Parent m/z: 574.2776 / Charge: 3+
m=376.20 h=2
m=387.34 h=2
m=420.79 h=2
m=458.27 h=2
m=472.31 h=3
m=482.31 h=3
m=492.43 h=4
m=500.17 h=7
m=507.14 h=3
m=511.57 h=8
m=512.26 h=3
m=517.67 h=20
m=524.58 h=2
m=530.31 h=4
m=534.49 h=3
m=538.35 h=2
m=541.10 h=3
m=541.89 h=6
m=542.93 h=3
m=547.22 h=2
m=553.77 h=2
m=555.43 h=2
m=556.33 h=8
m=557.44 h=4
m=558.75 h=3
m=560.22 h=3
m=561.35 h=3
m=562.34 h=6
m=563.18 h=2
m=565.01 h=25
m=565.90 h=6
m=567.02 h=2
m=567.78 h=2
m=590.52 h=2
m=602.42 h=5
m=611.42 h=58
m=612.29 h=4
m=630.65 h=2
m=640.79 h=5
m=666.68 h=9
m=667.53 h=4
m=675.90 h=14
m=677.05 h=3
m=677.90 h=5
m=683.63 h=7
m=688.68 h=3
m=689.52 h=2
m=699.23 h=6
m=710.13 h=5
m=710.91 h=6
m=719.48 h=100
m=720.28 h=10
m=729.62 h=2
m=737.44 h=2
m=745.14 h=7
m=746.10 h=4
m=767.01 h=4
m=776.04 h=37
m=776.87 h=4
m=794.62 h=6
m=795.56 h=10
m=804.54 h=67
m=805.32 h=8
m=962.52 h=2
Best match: IGISEPSYHTETVC[Carbamidomethyl]K
Confidence in the match: 0.99
Mods: carbamidomethylation on C14
Formula: C74H117N19O26S
Mass error: -1.6 ppm
Explained intensity: 57%
Backbone bonds with an ion: 6 of 14
Order not fixed by the main ion series: P6-H9, T10-K15
Ion assignments:
m=376.20 h=2 (unknown)
m=387.34 h=2 (unknown)
m=420.79 h=2 (unknown)
m=458.27 h=2 (unknown)
m=472.31 h=3 (unknown)
m=482.31 h=3 (unknown)
m=492.43 h=4 (unknown)
m=500.17 h=7 (b5)
m=507.14 h=3 (unknown)
m=511.57 h=8 (unknown)
m=512.26 h=3 (unknown)
m=517.67 h=20 (y13 3+)
m=524.58 h=2 (unknown)
m=530.31 h=4 (unknown)
m=534.49 h=3 (unknown)
m=538.35 h=2 (unknown)
m=541.10 h=3 (unknown)
m=541.89 h=6 (unknown)
m=542.93 h=3 (unknown)
m=547.22 h=2 (unknown)
m=553.77 h=2 (unknown)
m=555.43 h=2 (unknown)
m=556.33 h=8 (unknown)
m=557.44 h=4 (unknown)
m=558.75 h=3 (unknown)
m=560.22 h=3 (unknown)
m=561.35 h=3 (unknown)
m=562.34 h=6 (unknown)
m=563.18 h=2 (unknown)
m=565.01 h=25 (unknown)
m=565.90 h=6 (unknown)
m=567.02 h=2 (unknown)
m=567.78 h=2 (unknown)
m=590.52 h=2 (unknown)
m=602.42 h=5 (unknown)
m=611.42 h=58 (y10 2+)
m=612.29 h=4 (unknown)
m=630.65 h=2 (unknown)
m=640.79 h=5 (unknown)
m=666.68 h=9 (unknown)
m=667.53 h=4 (unknown)
m=675.90 h=14 (y11 2+)
m=677.05 h=3 (unknown)
m=677.90 h=5 (unknown)
m=683.63 h=7 (unknown)
m=688.68 h=3 (unknown)
m=689.52 h=2 (unknown)
m=699.23 h=6 (unknown)
m=710.13 h=5 (unknown)
m=710.91 h=6 (unknown)
m=719.48 h=100 (y12 2+)
m=720.28 h=10 (unknown)
m=729.62 h=2 (unknown)
m=737.44 h=2 (y6)
m=745.14 h=7 (unknown)
m=746.10 h=4 (unknown)
m=767.01 h=4 (unknown)
m=776.04 h=37 (y13 2+)
m=776.87 h=4 (unknown)
m=794.62 h=6 (unknown)
m=795.56 h=10 (y14-H2O 2+)
m=804.54 h=67 (y14 2+)
m=805.32 h=8 (unknown)
m=962.52 h=2 (unknown)

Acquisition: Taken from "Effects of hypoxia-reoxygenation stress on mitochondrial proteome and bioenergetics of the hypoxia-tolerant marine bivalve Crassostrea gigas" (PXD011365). The biological material was derived from Magallana gigas. The sample: material: gill mitochondria; extract: phosphoprotein-enriched mitochondrial proteins. Proteins were cut into peptides with trypsin. Fragments were measured at unit resolution, so match them within 0.5 m/z.